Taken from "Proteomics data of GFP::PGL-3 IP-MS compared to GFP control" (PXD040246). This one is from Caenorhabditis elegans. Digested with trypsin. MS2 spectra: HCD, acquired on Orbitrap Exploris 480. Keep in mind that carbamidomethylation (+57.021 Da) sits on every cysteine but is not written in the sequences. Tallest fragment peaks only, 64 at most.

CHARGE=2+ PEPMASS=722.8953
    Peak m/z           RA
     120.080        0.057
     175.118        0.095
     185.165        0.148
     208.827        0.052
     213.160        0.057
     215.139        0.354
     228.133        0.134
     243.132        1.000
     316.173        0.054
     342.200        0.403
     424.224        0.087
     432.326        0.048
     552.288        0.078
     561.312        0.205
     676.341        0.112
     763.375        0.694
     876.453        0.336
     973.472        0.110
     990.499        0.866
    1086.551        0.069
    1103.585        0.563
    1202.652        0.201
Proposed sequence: LEVLNLSDCLIR
Chance of being right: 99%
PTMs: only the fixed ones | Molecular formula: C62H109N17O20S | Backbone bonds with an ion: 8 of 11 | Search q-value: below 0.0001 | From protein: Ran GTPase-activating protein 2 (ran-2, P34342) | Residues: 694-705 | Species: Caenorhabditis elegans | Neutral mass: 1443.776 Da
Peak assignments: 175.12 [y1]; 561.31 [y4]; 676.34 [y5]; 763.38 [y6]; 876.45 [y7]; 990.50 [y8]; 1103.59 [y9]; 552.29 [y9(2+)]; 1202.65 [y10]; 243.13 [b2]; 342.20 [b3]; 973.47 [y8-NH3]; 1086.55 [y9-NH3]; 215.14 [a2]; 185.17 [VL-CO internal]; 213.16 [VL internal]; 228.13 [LN internal]